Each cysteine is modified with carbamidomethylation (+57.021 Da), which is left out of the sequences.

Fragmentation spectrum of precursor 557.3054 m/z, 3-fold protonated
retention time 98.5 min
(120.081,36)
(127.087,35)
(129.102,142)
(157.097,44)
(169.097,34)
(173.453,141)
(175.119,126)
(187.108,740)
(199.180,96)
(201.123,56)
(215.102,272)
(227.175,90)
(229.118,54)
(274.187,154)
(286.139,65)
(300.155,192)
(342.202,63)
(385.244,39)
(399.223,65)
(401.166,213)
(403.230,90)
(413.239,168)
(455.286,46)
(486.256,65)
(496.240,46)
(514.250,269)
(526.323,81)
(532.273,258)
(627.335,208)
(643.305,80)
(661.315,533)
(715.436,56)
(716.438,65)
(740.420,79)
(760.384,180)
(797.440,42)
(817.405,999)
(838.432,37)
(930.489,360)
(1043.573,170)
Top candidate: DVADIILLGVEEEVR (99%)
Modifications: none | Cleavages seen: 13 of 14 | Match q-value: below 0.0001 | Residues whose order the peaks leave open: D1-V2
Ions assigned: [(175.119, "y(1)"), (274.187, "y(2)"), (403.230, "y(3)"), (532.273, "y(4)"), (661.315, "y(5)"), (760.384, "y(6)"), (817.405, "y(7)"), (930.489, "y(8)"), (1043.573, "y(9)"), (215.102, "b(2)"), (286.139, "b(3)"), (401.166, "b(4)"), (514.250, "b(5)"), (627.335, "b(6)"), (740.420, "b(7)"), (643.305, "y(5)-H2O"), (496.240, "b(5)-H2O"), (187.108, "a(2)"), (486.256, "a(5)"), (129.102, "internal GV-CO"), (157.097, "internal GV"), (199.180, "internal II-CO"), (201.123, "internal DI-CO"), (227.175, "internal II"), (229.118, "internal DI"), (300.155, "internal ADI"), (342.202, "internal DII"), (399.223, "internal VADI"), (413.239, "internal ADII"), (455.286, "internal DIIL")]

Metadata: Organisms in this study: Sulfurospirillum multivorans and Sulfurospirillum cavolei NBRC 109482. Sample details: material: cells; extract: crude extract, short SDS gel cleanup. Digestion was done with trypsin. Precursors were fragmented using HCD; instrument: Orbitrap Fusion.